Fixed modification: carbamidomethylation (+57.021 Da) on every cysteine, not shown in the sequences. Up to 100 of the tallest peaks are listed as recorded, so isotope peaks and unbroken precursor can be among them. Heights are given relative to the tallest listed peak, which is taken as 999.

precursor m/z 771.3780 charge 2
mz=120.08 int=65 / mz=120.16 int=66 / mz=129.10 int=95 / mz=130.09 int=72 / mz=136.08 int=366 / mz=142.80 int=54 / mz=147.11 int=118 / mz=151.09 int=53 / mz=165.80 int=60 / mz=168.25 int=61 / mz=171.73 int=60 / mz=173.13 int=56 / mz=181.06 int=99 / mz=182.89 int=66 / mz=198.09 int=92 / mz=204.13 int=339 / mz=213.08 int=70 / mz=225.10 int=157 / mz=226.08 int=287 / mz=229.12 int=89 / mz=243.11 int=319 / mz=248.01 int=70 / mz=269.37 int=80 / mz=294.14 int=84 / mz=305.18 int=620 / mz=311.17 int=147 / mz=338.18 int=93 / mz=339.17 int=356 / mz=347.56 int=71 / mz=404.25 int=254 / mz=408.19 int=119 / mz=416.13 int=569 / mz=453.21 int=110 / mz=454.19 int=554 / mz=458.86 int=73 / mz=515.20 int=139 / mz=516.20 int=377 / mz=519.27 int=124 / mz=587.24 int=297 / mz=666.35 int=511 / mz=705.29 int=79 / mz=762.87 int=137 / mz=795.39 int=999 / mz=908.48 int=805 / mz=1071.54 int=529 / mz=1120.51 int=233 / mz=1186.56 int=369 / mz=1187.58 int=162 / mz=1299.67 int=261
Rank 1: QNLDYIEFDVTGK (very high)
Formula: C69H104N16O24; Calculated mass: 1540.7409 Da; Matched intensity: 72%; Precursor neutral mass: 1540.741 Da
Peak annotations: y1 at 147.11; y2 at 204.13; y3 at 305.18; y4 at 404.25; y5 at 519.27; y6 at 666.35; y7 at 795.39; y8 at 908.48; y9 at 1071.54; y10 at 1186.56; y11 at 1299.67; b2 at 243.11; y1-H2O at 129.10; y1-NH3 at 130.09; b2-H2O at 225.10; b2-NH3 at 226.08; b3-H2O at 338.18; b3-NH3 at 339.17; b4-H2O at 453.21; b4-NH3 at 454.19; b9-H2O at 1120.51; precursor-NH3 2+ at 762.87; int(LD) at 229.12; imm F at 120.08; imm Y at 136.08

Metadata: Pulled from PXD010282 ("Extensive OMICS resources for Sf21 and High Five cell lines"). Species listed for the study: Spodoptera frugiperda and Trichoplusia ni. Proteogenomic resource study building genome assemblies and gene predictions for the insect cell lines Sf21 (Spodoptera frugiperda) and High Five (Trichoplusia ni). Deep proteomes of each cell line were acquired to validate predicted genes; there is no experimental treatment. Recorded for this sample: strain: High Five; material: cells; extract: tryptic peptides, high pH reversed-phase prefractionated; method: MaxQuant Andromeda peak list, HCD FTMS. enzyme=trypsin. Where isotope peaks gave a fragment's charge, it was converted to its singly charged m/z.